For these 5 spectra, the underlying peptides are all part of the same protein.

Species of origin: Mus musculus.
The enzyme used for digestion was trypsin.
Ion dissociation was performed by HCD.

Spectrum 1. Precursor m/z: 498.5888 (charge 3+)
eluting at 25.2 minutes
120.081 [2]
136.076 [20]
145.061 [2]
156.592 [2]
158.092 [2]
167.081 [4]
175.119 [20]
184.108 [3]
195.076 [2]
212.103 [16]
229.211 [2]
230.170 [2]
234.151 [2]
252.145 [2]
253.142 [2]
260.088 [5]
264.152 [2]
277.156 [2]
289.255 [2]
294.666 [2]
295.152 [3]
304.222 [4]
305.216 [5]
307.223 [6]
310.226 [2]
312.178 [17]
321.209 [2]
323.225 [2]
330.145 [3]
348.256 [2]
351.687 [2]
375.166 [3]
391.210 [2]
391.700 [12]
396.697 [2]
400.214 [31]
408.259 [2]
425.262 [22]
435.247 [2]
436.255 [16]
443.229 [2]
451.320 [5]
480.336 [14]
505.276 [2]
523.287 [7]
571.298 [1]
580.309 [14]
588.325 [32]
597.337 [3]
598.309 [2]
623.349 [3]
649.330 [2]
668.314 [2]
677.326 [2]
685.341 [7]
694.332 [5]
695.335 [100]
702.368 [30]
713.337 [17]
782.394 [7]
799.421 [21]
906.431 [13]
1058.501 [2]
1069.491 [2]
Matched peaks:
175.12,y1 +R
312.18,y2 +H
156.59,y2++
425.26,y3 +L
588.33,y4 +Y
294.67,y4++
702.37,y5 +N
351.69,y5++
799.42,y6 +P
400.21,y6++
1058.50,y9 +SGD
436.26,b1 +(tmtpro)-M
523.29,b2 +S
580.31,b3 +G
695.34,b4 +D
906.43,b6 +PN
1069.49,b7 +Y
158.09,y1-NH3
295.15,y2-NH3
571.30,y4-NH3
685.34,y5-NH3
782.39,y6-NH3
391.70,y6-NH3++
505.28,b2-H2O
677.33,b4-H2O
408.26,a1
145.06,internal SG
184.11,internal PN-CO
212.10,internal PN
260.09,internal SGD
277.16,internal YL
375.17,internal PNY
136.08,imm. Y
305.22,cleaved tag
Match: (tmtpro)-MSGDPNYLHR
Estimated confidence: 99%

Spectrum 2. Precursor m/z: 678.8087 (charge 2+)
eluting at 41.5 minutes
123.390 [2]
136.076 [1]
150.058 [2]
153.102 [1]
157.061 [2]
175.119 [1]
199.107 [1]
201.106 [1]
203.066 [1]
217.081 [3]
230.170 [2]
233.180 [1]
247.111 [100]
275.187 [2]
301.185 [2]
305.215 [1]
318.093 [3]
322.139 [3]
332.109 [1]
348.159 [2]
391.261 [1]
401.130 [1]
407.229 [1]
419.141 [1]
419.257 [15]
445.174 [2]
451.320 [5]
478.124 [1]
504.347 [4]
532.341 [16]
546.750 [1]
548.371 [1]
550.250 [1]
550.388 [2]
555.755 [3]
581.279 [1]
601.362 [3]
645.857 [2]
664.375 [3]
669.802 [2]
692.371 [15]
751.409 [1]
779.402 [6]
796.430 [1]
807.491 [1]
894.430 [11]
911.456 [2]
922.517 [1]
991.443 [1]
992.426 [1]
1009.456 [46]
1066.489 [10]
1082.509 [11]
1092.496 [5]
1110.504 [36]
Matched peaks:
150.06,y1 +M
247.11,y2 +P
348.16,y3 +T
419.26,b1 +(tmtpro)-N
532.34,b2 +L
692.37,b3 +C(cam)
779.40,b4 +S
894.43,b5 +D
1009.46,b6 +D
1110.50,b7 +T
445.17,y4-H2O
991.44,b6-H2O
992.43,b6-NH3
1092.50,b7-H2O
391.26,a1
504.35,a2
664.38,a3
751.41,a4
1082.51,a7
669.80,parent-H2O++
199.11,internal TP
203.07,internal SD
217.08,internal DT
318.09,internal SDD
332.11,internal DDT
419.14,internal SDDT
478.12,internal C(cam)SDD
305.22,cleaved tag
Match: (tmtpro)-NLC(cam)SDDTPM
Estimated confidence: 99%

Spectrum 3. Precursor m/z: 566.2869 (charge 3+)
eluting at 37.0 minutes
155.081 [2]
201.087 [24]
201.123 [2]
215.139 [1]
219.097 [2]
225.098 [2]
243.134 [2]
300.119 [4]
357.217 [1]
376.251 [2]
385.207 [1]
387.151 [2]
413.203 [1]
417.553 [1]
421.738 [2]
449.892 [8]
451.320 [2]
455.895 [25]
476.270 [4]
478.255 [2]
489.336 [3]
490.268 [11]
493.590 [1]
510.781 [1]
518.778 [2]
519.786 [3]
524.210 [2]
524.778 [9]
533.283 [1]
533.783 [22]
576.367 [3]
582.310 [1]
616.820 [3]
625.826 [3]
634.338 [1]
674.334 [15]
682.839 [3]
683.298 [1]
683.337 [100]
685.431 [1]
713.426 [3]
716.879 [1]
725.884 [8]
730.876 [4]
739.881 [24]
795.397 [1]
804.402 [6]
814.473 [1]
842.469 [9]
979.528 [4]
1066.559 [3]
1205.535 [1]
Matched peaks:
219.10,y2 +EA
376.25,b1 +(tmtpro)-A
489.34,b2 +I
576.37,b3 +S
713.43,b4 +H
357.22,b4++
842.47,b5 +E
421.74,b5++
979.53,b6 +H
490.27,b6++
1066.56,b7 +S
533.78,b7++
582.31,b8++ +P
625.83,b9++ +S
683.34,b10++ +D
739.88,b11++ +L
804.40,b12++ +E
201.09,y2-H2O
524.78,b7-H2O++
616.82,b9-H2O++
674.33,b10-H2O++
730.88,b11-H2O++
795.40,b12-H2O++
685.43,a4
814.47,a5
201.12,internal IS
215.14,internal LE-CO
225.10,internal SH
243.13,internal LE
300.12,internal PSD
387.15,internal SPSD
413.20,internal PSDL
Match: (tmtpro)-AISHEHSPSDLEA
Estimated confidence: 99%

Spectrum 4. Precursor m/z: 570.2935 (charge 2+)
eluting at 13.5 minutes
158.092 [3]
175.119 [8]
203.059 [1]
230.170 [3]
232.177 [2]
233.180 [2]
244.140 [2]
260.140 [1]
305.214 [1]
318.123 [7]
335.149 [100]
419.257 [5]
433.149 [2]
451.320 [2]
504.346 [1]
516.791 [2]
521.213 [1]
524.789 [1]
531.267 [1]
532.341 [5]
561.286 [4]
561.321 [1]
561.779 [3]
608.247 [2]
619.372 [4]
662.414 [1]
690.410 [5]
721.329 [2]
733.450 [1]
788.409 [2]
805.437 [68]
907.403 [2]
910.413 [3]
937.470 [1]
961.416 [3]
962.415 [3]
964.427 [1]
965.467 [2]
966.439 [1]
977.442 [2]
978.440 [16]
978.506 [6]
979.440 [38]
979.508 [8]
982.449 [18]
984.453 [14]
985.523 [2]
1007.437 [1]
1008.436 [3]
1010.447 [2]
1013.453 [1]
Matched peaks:
175.12,y1 +R
335.15,y2 +C(cam)
521.21,y4 +AD
608.25,y5 +S
721.33,y6 +L
419.26,b1 +(tmtpro)-N
532.34,b2 +L
619.37,b3 +S
690.41,b4 +A
805.44,b5 +D
965.47,b6 +C(cam)
158.09,y1-NH3
318.12,y2-NH3
433.15,y3-NH3
788.41,b5-NH3
504.35,a2
662.41,a4
937.47,a6
561.29,parent-H2O++
561.78,parent-NH3++
305.21,cleaved tag
Match: (tmtpro)-NLSADC(cam)R
Estimated confidence: 99%

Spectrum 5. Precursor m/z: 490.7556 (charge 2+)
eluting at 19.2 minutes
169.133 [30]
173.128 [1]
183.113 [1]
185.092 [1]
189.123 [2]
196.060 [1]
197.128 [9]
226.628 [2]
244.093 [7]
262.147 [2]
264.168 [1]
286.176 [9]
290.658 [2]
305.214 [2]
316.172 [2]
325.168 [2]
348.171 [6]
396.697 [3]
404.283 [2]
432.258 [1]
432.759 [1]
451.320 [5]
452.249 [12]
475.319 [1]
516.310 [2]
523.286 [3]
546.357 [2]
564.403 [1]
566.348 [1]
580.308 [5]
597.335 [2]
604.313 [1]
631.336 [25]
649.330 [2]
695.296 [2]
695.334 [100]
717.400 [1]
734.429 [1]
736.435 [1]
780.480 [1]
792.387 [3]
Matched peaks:
189.12,y2 +VA
286.18,y3 +P
452.25,b1 +(tmtpro)-M(ox)
523.29,b2 +A
580.31,b3 +G
695.33,b4 +D
792.39,b5 +P
516.31,b3-CH4SO
631.34,b4-CH4SO
169.13,internal PV-CO
197.13,internal PV
244.09,internal AGD
305.21,cleaved tag
Match: (tmtpro)-M(ox)AGDPVA
Estimated confidence: 98%

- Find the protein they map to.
  Serine/threonine-protein phosphatase 2A 65 kDa regulatory subunit A alpha isoform (Ppp2r1a, Q76MZ3).

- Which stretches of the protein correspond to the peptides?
  AISHEHSPSDLEA (114-126), NLCSDDTPM (172-180), NLSADCR (312-318), MSGDPNYLHR (489-498), MAGDPVA (528-534).

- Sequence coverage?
  covered=46; length=589 residues; coverage=8%